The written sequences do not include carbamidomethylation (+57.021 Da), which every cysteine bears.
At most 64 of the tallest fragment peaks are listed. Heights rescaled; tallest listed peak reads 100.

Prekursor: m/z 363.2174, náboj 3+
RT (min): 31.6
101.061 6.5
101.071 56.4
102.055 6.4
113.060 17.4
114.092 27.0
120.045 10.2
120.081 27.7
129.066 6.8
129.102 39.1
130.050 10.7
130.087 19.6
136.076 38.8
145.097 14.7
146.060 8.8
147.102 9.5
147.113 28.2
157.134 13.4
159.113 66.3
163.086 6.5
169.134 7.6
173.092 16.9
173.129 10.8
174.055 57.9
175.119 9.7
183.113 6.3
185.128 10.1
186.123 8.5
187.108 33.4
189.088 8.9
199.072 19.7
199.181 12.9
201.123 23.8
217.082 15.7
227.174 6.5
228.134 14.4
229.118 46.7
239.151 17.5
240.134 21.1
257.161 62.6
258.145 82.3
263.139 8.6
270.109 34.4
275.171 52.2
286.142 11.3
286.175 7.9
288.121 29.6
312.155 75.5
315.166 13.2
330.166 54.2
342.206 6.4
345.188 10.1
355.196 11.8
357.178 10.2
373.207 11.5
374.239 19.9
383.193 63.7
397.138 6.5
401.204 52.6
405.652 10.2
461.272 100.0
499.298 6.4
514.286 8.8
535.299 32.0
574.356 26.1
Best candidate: LDTAIISVQK
Confidence: 99%
Formula: C48H86N12O16
Error: +1.7 ppm
Intensity explained: 73%
Residues the ladder does not order: L1-D2
Assigned peaks:
101.061 6.5 = n/a
101.071 56.4 = immonium Q
102.055 6.4 = n/a
113.060 17.4 = n/a
114.092 27.0 = n/a
120.045 10.2 = n/a
120.081 27.7 = n/a
129.066 6.8 = n/a
129.102 39.1 = y1-H2O
130.050 10.7 = n/a
130.087 19.6 = y1-NH3
136.076 38.8 = n/a
145.097 14.7 = int. TA-CO
146.060 8.8 = n/a
147.102 9.5 = n/a
147.113 28.2 = y1
157.134 13.4 = int. AI-CO
159.113 66.3 = int. SV-CO
163.086 6.5 = n/a
169.134 7.6 = n/a
173.092 16.9 = int. TA
173.129 10.8 = n/a
174.055 57.9 = n/a
175.119 9.7 = n/a
183.113 6.3 = n/a
185.128 10.1 = int. AI
186.123 8.5 = n/a
187.108 33.4 = int. SV
189.088 8.9 = int. DT-CO
199.072 19.7 = int. DT-H2O
199.181 12.9 = int. II-CO
201.123 23.8 = a2
217.082 15.7 = int. DT
227.174 6.5 = int. II
228.134 14.4 = int. VQ
229.118 46.7 = b2
239.151 17.5 = n/a
240.134 21.1 = n/a
257.161 62.6 = y2-H2O
258.145 82.3 = y2-NH3
263.139 8.6 = n/a
270.109 34.4 = int. DTA-H2O
275.171 52.2 = y2
286.142 11.3 = n/a
286.175 7.9 = int. TAI
288.121 29.6 = int. DTA
312.155 75.5 = b3-H2O
315.166 13.2 = int. SVQ
330.166 54.2 = b3
342.206 6.4 = n/a
345.188 10.1 = n/a
355.196 11.8 = n/a
357.178 10.2 = n/a
373.207 11.5 = a4
374.239 19.9 = y3
383.193 63.7 = b4-H2O
397.138 6.5 = n/a
401.204 52.6 = b4
405.652 10.2 = n/a
461.272 100.0 = y4
499.298 6.4 = n/a
514.286 8.8 = b5
535.299 32.0 = n/a
574.356 26.1 = y5

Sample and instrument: The sample was digested using trypsin. Measured on Q Exactive HF (HCD).